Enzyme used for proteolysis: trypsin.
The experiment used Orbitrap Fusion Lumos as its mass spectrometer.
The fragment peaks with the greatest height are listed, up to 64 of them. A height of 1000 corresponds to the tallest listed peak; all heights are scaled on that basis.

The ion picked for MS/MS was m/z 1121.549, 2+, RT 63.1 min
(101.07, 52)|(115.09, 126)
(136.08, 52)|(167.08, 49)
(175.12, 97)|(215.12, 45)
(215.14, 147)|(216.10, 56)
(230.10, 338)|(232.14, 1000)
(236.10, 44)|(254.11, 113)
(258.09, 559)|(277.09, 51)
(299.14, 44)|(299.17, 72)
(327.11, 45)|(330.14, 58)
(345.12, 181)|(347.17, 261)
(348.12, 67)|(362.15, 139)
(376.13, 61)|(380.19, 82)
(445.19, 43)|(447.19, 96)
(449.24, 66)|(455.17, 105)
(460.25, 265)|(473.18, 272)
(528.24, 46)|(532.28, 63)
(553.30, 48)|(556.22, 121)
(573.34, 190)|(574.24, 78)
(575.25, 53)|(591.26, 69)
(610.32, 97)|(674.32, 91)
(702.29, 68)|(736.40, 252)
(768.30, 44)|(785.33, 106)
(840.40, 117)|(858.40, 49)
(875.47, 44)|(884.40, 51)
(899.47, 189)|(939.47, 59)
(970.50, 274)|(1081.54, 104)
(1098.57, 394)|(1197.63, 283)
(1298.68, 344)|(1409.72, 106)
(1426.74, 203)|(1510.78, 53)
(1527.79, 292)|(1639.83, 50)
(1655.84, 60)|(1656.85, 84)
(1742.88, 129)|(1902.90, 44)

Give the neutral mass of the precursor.
By the relation M = (m/z − 1.00728) × 2, M is 2241.083 Da.

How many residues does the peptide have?
A total of 19 residues.

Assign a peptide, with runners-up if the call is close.
- ELPC(cam)SQTQTVQAYYILN(deam)GR (near certain, 99%)

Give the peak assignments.
101.07 imm. Q | 136.08 imm. Y | 175.12 y1 | 215.12 y2-NH3 | 215.14 a2 | 216.10 int SQ | 230.10 int PC(cam)-CO | 232.14 y2 | 258.09 int PC(cam) | 299.17 int VQA | 327.11 int PC(cam)S-H2O | 330.14 y3-NH3 | 345.12 int PC(cam)S | 347.17 y3 | 460.25 y4 | 473.18 int PC(cam)SQ | 553.30 int YYIL | 573.34 y5 | 574.24 int PC(cam)SQT | 702.29 int PC(cam)SQTQ | 736.40 y6 | 899.47 y7 | 970.50 y8 | 1081.54 y9-NH3 | 1098.57 y9 | 1197.63 y10 | 1298.68 y11 | 1409.72 y12-NH3 | 1426.74 y12 | 1527.79 y13 | 1655.84 y14 | 1656.85 y14 M+1 | 1742.88 y15 | 1902.90 y16

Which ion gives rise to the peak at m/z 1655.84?
Identity of m/z 1655.84: y14 - the last 14 residues (QTQTVQAYYILNGR), charge 1+.

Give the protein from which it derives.
Alpha-2-macroglobulin (LOC113922167, A0A6J2D0A8), residues 467 to 485.

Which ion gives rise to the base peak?
Peak at m/z 232.14, assigned y2: the last 2 residues (GR), charge 1+.